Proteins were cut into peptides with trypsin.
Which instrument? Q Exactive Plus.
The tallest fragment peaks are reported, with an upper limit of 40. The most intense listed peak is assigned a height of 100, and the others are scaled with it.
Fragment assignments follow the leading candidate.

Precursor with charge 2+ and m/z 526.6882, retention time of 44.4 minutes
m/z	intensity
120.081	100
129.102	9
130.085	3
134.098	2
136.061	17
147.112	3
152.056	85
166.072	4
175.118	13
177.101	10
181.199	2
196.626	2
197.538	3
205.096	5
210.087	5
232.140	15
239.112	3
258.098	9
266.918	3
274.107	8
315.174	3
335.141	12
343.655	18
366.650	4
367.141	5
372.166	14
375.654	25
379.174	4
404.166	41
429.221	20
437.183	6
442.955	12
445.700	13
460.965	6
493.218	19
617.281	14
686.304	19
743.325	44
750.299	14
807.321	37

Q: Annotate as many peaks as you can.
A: 120.081 -> Imm-F; 175.118 -> y1; 177.101 -> a2; 205.096 -> b2; 232.140 -> y2; 315.174 -> y3-64; 375.654 -> y7-98^2; 379.174 -> y3; 404.166 -> y8-98^2; 429.221 -> y4-64; 493.218 -> y4; 617.281 -> y6-64; 750.299 -> y7-98; 807.321 -> y8-98

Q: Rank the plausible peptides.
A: FGS[+79.9663]GMNM[+15.9949]GR
Confidence in the match: confident
Other candidates: n/a

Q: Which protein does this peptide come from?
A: Heterogeneous nuclear ribonucleoprotein M (HNRNPM, P52272), residues 363 to 371.

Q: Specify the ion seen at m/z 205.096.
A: The ion b2 accounts for m/z 205.096: the first 2 residues (FG), charge 1+.